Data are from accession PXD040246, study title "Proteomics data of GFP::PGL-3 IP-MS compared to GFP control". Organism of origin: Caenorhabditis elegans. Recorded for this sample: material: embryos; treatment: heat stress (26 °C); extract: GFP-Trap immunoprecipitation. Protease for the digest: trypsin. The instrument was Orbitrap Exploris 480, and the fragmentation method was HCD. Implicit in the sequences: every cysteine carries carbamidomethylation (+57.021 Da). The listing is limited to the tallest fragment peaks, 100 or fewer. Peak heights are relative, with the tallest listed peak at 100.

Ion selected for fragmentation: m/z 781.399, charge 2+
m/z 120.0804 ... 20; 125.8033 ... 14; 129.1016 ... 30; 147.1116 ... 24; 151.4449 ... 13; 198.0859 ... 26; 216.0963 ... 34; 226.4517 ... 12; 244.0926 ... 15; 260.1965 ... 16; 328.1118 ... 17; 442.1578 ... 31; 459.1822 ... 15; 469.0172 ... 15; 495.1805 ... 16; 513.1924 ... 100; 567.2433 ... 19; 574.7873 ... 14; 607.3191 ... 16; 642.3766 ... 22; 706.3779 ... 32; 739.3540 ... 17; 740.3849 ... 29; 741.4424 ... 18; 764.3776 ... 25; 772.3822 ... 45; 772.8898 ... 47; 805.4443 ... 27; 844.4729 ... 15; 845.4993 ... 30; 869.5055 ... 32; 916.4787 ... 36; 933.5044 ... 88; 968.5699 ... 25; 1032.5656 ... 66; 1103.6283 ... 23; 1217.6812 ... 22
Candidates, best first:
- QDTNAVQVVM[Oxidation]EALK: 99%
Modifications: oxidation on M10; Chemical formula: C65H112N18O24S; Calculated monoisotopic mass: 1560.7818 Da; Share of listed intensity explained: 69%; Backbone bonds with an ion: 9 of 13; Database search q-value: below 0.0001; From protein: HoloCentric chromosome binding Protein (hcp-1, O76447); Residues: 961-974; Taxon: Caenorhabditis elegans; Precursor neutral mass: 1560.783 Da; Order not shown by the fragments: Q1-D2, T3-N4, M10-A12
Explained peaks:
513.1924  b_5-NH3
933.5044  y_8
1032.5656  y_9
772.8898  precursor-NH3^2+
772.3822  precursor-H2O^2+
916.4787  y_8-NH3
216.0963  a_2
706.3779  y_6
869.5055  y_8-CH4SO
442.1578  b_4-NH3
129.1016  y_1-H2O
805.4443  y_7
968.5699  y_9-CH4SO
147.1116  y_1
642.3766  y_6-CH4SO
328.1118  b_3-NH3
607.3191  y_5
260.1965  y_2
244.0926  b_2
459.1822  b_4